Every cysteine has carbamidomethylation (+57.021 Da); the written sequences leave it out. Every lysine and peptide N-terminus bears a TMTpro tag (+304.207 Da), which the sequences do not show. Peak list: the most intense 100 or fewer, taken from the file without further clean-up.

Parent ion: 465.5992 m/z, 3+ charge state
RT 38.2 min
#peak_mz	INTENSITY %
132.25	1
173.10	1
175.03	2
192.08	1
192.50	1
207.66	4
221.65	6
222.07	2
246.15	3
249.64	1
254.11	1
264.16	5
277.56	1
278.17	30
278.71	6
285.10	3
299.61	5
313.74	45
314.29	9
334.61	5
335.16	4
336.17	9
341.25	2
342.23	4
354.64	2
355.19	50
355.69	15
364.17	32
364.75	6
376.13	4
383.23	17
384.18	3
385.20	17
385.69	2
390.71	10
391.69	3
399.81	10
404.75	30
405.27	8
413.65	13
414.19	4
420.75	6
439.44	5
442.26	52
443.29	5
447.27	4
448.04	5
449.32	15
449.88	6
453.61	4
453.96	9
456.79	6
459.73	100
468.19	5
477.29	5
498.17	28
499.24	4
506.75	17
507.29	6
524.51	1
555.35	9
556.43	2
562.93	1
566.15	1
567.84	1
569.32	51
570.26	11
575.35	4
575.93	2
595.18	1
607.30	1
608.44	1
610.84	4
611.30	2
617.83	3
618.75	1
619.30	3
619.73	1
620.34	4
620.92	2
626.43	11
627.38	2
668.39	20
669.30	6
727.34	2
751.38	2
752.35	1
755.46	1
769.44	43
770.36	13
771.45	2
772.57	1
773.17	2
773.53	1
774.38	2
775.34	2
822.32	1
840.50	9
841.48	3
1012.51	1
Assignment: HLATVADHAR, 0.99
Modifications: only the fixed ones
Chemical formula: C54[13C]7H100N18[15N]2O17
Mass error: +0.5 ppm
Share of listed intensity explained: 70%
Backbone bonds with an ion: 9 of 9
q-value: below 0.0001
Protein match: Cys-tRNA(Pro) deacylase YbaK (KY5_7030, A0A291QKF2)
Protein positions: 199-208
Measured neutral mass: 1393.776 Da
Fragment assignments:
221.65  b1^2+
246.15  y2
278.17  b2^2+
285.10  y5^2+
313.74  b3^2+
334.61  y6^2+
364.17  b4^2+
383.23  y3
384.18  y3 M+1
385.20  y7^2+
404.75  b5-18^2+
413.65  b5^2+
420.75  y8^2+
442.26  b1
443.29  b1 M+1
449.32  b6^2+
459.73  p-18^3+
477.29  y9^2+
498.17  y4
499.24  y4 M+1
506.75  b7^2+
555.35  b2
556.43  b2 M+1
569.32  y5
570.26  y5 M+1
575.35  b8^2+
610.84  b9^2+
626.43  b3
627.38  b3 M+1
668.39  y6
669.30  y6 M+1
769.44  y7
770.36  y7 M+1
840.50  y8
841.48  y8 M+1

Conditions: Derived from Streptomyces formicae. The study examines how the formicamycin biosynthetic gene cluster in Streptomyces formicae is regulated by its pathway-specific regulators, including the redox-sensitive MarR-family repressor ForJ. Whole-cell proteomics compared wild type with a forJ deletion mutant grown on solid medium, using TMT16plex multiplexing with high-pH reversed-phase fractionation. Sample conditions: material: whole-cell biomass; medium: SFM agar; time: 5 days growth. The proteins were cleaved with trypsin. Spectra were recorded on Orbitrap Eclipse using CID fragmentation. Fragment masses are of low resolution, good to about 0.5 m/z.